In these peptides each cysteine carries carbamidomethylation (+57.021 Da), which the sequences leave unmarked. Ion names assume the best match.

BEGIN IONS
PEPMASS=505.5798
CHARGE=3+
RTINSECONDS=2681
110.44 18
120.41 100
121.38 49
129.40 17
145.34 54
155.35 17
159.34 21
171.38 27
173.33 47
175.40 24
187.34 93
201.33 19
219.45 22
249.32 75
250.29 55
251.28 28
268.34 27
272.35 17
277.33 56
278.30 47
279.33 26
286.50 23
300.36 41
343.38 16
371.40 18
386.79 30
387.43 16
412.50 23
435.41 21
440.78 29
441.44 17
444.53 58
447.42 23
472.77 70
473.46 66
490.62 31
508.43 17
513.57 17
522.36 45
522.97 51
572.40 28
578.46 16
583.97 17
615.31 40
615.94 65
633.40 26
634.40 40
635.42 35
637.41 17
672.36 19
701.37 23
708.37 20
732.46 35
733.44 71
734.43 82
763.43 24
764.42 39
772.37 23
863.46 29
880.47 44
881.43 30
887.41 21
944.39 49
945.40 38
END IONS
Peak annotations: y4 572.40, y5 701.37, y6 772.37, y6^2 386.79, y7 887.41, y7^2 444.53, y8 944.39, y9^2 522.36, y11^2 615.31, b4 343.38, y3 or y7-H2O^2 435.41, y8 isotope 945.40
Peptide matches:
1. ATLGEVGN[Deamidated]AEHM[Oxidation]LR 0.90
Molecular formula: C62H103N19O23S; Monoisotopic mass: 1513.7195 Da; Error: -1.3 ppm; Bond coverage: 8 of 13; Precursor neutral mass: 1513.718 Da; Order not shown by the fragments: A1-L3, H11-R14

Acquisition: This sample is of Salmonella phage SPN3US origin. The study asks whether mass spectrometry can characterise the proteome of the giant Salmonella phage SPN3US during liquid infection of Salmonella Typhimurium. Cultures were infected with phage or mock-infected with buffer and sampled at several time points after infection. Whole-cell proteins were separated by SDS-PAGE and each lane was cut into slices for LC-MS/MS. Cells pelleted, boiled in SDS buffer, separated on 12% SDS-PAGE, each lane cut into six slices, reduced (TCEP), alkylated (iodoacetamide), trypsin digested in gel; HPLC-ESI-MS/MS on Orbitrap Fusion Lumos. The sample: material: cells; medium: M9CA medium with glucose. The protease here was trypsin. Run on Orbitrap Fusion Lumos. The fragment scans are low resolution (about ±0.5 m/z).